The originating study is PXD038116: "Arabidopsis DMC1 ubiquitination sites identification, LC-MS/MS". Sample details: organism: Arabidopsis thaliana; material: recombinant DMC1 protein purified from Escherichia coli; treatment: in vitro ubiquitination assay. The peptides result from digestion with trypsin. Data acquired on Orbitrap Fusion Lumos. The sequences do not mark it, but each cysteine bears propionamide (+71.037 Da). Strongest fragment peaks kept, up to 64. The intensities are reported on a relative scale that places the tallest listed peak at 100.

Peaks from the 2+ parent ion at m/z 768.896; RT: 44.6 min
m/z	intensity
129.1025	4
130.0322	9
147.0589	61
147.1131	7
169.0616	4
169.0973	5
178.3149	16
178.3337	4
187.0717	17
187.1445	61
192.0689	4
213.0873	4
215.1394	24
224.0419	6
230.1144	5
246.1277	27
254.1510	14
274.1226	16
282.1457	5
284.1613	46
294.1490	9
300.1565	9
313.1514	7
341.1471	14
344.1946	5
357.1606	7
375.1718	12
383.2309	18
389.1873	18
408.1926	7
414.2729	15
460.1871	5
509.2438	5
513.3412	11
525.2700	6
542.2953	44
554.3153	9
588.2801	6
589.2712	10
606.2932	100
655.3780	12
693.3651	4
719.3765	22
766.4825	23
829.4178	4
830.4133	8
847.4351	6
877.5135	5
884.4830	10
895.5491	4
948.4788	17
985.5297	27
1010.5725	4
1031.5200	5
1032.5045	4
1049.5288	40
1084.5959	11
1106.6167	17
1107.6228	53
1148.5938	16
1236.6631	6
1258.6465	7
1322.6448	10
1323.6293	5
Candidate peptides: {"TLCVTTQLPTNM[Oxidation]K": 0.99}
Explained intensity: 55%
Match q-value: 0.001
Observed mass: 1535.777 Da
Stretches of unproven order: T1-L2
Fragment matches: 147.1131 (y1) | 294.1490 (y2) | 408.1926 (y3) | 509.2438 (y4) | 606.2932 (y5) | 719.3765 (y6) | 847.4351 (y7) | 948.4788 (y8) | 1049.5288 (y9) | 525.2700 (y9^2+) | 1148.5938 (y10) | 1322.6448 (y11) | 215.1394 (b2) | 389.1873 (b3) | 129.1025 (y1-18) | 344.1946 (y3-64) | 542.2953 (y5-64) | 588.2801 (y5-18) | 589.2712 (y5-17) | 655.3780 (y6-64) | 829.4178 (y7-18) | 830.4133 (y7-17) | 884.4830 (y8-64) | 985.5297 (y9-64) | 1031.5200 (y9-18) | 1032.5045 (y9-17) | 1084.5959 (y10-64) | 1258.6465 (y11-64) | 187.1445 (a2) | 313.1514 (internal PTN) | 357.1606 (internal CVT-18) | 375.1718 (internal CVT) | 460.1871 (internal PTNM[Oxidation])